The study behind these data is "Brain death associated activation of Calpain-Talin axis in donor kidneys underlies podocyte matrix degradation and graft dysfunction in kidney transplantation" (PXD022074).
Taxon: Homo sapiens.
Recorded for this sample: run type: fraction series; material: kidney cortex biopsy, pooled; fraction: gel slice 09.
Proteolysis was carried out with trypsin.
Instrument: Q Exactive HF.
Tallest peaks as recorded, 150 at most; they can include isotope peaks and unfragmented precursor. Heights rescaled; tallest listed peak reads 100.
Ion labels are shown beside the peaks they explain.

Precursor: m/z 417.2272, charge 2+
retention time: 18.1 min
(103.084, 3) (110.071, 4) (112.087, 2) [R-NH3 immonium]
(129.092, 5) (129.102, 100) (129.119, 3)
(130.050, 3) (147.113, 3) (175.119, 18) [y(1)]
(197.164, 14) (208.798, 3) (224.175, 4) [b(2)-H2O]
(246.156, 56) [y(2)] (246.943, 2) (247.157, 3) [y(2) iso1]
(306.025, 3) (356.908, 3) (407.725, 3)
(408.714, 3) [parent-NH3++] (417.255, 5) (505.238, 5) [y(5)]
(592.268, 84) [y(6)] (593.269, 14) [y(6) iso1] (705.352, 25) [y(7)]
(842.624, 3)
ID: KISGSDAR
Est. probability: 99%
Other candidates: n/a
Modified residues: none; Calculated mass: 832.4403 Da; Precursor error: -0.5 ppm; Cleavages seen: 5 of 7; Species: Homo sapiens; Observed mass: 832.440 Da